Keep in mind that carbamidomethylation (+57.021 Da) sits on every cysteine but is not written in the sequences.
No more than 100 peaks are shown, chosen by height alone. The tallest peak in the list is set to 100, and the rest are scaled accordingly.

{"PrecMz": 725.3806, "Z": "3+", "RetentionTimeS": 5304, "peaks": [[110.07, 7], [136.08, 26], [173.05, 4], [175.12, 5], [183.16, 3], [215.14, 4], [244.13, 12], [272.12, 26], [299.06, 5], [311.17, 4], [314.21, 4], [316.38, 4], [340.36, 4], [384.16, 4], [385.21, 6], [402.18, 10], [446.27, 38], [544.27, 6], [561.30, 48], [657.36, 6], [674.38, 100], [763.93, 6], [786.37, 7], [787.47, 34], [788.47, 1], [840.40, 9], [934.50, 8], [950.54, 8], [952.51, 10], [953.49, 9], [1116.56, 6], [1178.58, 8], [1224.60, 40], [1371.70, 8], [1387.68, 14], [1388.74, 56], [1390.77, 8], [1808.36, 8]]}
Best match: DGVIYTHPINNYILN(+0.98)GITR (very high)
Modified residues: deamidation on N15
Calculated mass: 2173.1168 Da
Share of listed intensity explained: 66%
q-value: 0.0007
Source protein: D-alanine aminotransferase (dat, P63511)
Protein positions: 189-207
Protein's organism: Staphylococcus aureus
Assigned peaks: immonium H 110.07 | immonium Y 136.08 | b2 173.05 | y1 175.12 | int. IT 215.14 | a3 244.13 | b3 272.12 | b4 385.21 | int. YTH 402.18 | y4 446.27 | y5-NH3 544.27 | y5 561.30 | y6-NH3 657.36 | y6 674.38 | y7 787.47 | y7+i 788.47 | b11 1224.60

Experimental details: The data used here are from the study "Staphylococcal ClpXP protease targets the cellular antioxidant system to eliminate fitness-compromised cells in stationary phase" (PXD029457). The sample was sourced from Staphylococcus aureus. The peptides result from digestion with trypsin. MS/MS acquired on Orbitrap Fusion Lumos.